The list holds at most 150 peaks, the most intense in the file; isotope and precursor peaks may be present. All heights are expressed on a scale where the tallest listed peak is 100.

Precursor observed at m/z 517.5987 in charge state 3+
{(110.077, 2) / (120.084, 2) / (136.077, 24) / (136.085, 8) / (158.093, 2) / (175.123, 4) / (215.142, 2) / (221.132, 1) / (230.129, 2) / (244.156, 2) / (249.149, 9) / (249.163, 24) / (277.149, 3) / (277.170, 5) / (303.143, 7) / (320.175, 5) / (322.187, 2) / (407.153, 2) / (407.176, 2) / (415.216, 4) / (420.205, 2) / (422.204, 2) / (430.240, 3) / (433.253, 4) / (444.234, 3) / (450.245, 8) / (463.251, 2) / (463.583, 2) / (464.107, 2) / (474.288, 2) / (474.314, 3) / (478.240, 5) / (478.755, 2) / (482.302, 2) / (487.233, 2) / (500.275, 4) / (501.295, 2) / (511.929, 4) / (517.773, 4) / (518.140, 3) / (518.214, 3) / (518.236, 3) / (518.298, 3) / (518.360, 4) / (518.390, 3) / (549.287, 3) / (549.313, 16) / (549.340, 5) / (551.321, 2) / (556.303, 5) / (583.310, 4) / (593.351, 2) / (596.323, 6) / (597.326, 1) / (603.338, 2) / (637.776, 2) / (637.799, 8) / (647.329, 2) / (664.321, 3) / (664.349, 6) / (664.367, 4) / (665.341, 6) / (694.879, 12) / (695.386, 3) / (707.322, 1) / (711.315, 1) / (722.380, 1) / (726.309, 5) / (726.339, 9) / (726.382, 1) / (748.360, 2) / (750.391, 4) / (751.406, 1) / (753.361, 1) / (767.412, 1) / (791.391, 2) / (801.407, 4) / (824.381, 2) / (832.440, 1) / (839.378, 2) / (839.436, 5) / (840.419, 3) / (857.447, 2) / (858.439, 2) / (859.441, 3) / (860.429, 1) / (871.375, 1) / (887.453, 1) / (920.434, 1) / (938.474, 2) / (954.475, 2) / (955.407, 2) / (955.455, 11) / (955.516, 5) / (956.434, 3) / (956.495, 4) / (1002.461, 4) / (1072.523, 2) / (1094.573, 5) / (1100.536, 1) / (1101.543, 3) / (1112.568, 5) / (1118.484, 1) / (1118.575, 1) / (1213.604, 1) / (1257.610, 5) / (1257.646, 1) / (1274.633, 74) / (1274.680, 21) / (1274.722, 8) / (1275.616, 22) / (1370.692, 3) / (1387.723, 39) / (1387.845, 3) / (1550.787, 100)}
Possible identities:
1. YLYRPGHDVQFR (secure, 99%)
Modifications: none; Formula: C72H103N21O18; Theoretical neutral mass: 1549.7790 Da; Matched intensity: 53%; Source protein: TEP1-F (C7M84_021514, A0A3R7PBU1); Residues: 268-279; Taxon: Penaeus vannamei; Neutral mass: 1549.774 Da; Order not fixed by the main ion series: Y3-R4, P5-G6, F11-R12
Annotation: [(1550.787, "precursor"), (1274.633, "y10"), (1387.723, "y11"), (136.077, "imm. Y"), (249.163, "a2"), (549.313, "y4"), (450.245, "y3"), (664.349, "y5"), (596.323, "b4"), (478.240, "y8^2+"), (1257.610, "y10-NH3"), (750.391, "b6"), (433.253, "int. LYR"), (801.407, "y6"), (511.929, "precursor-NH3^3+"), (1002.461, "b8"), (277.149, "b2"), (1370.692, "y11-NH3"), (444.234, "b7^2+"), (1101.543, "b9"), (840.419, "y7-H2O"), (120.084, "imm. F"), (322.187, "y2"), (422.204, "b3-H2O"), (158.093, "y1-NH3"), (887.453, "b7"), (597.326, "b4 M+1")]

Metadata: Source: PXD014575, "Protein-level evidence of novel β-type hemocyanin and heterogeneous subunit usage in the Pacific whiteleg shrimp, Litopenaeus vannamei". The sample was sourced from Penaeus vannamei. The study asks whether hemocyanin isoforms predicted from the genome of the Pacific whiteleg shrimp, including a β-type subunit, are present as proteins, and how they are arranged in hexamer and dodecamer oligomers. Hemocyanin oligomer fractions from shrimp hemolymph were separated by size-exclusion HPLC, and each fraction was analysed by LC-MS/MS to identify its subunit isoforms. Sample conditions: material: hemolymph. Proteolytic enzyme: trypsin. MS used: TripleTOF 5600.